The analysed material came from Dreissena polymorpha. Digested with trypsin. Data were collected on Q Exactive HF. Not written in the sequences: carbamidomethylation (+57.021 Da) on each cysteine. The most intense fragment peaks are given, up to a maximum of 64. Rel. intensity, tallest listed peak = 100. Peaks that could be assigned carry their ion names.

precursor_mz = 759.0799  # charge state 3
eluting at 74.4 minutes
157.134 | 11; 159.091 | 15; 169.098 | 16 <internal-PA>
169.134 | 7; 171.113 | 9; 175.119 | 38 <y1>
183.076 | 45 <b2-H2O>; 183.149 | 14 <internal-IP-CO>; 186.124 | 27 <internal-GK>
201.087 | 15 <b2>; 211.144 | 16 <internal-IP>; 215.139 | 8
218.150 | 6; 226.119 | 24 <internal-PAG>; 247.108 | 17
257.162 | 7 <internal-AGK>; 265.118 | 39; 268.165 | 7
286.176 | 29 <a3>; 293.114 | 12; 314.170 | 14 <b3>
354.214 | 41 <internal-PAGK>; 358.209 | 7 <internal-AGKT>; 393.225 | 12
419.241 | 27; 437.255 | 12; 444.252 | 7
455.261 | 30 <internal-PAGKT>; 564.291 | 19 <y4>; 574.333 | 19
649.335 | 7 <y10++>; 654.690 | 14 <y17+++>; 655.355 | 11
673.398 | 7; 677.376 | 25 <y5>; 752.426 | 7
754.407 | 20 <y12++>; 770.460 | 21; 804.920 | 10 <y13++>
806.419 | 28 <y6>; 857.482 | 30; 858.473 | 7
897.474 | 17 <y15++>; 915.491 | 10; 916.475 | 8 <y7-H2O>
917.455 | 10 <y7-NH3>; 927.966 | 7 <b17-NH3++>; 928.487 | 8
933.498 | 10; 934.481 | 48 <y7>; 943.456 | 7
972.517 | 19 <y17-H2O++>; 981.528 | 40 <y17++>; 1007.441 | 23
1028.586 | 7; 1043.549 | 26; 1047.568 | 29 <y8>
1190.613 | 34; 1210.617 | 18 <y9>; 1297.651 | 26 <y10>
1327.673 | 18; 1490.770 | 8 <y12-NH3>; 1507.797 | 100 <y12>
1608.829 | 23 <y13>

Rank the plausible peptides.
#1 [+42.0106]-SAIPAGKTPISYLQELCTKR 0.90
Probably mixed in: EYMGGWNLHFADSPVTINAR/3 at m/z 760.03, with b2 293.114, y5 574.333, y6 673.398, y8 857.482, y10 1043.549, y11 1190.613, y12 1327.673